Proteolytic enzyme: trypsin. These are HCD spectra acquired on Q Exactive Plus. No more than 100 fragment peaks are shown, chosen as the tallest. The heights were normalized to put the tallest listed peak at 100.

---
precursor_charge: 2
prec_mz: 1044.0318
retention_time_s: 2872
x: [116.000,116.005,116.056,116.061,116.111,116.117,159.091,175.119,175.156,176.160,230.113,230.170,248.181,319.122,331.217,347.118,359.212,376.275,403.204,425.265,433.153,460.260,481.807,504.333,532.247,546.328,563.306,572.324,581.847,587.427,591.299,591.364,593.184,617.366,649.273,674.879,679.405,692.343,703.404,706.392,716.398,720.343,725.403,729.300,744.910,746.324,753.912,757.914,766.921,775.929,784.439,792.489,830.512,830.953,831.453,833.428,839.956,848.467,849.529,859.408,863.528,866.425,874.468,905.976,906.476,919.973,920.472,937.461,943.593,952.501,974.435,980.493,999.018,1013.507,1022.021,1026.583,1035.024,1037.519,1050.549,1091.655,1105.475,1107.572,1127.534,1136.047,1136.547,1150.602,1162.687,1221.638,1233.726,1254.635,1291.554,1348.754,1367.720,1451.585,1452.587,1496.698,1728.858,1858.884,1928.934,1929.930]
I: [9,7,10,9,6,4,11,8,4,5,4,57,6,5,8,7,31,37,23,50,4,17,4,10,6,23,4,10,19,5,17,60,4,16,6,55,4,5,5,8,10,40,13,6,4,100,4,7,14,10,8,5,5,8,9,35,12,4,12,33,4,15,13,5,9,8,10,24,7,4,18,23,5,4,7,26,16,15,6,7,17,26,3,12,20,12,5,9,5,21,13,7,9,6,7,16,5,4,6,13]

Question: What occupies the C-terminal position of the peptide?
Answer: K, that is, lysine.

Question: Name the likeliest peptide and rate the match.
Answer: [+229.1629]-ETMELFGLAC[+57.0215]DSQK[+229.1629]
P(correct): 0.99
Alternative assignments: -

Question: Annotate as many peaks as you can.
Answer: 230.170 [cleaved tag], 331.217 [a1], 359.212 [b1], 376.275 [y1], 460.260 [b2], 504.333 [y2], 563.306 [a3], 591.299 [b3], 591.364 [y3], 692.343 [a4], 706.392 [y4], 720.343 [b4], 833.428 [b5], 866.425 [y5], 937.461 [y6], 952.501 [a6], 980.493 [b6], 1035.024 [precursor-H2O++], 1037.519 [b7], 1050.549 [y7], 1107.572 [y8], 1150.602 [b8], 1221.638 [b9], 1254.635 [y9], 1367.720 [y10], 1496.698 [b11], 1728.858 [y13]

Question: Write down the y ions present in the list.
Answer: y1, y2, y3, y4, y5, y6, y7, y8, y9, y10 and y13.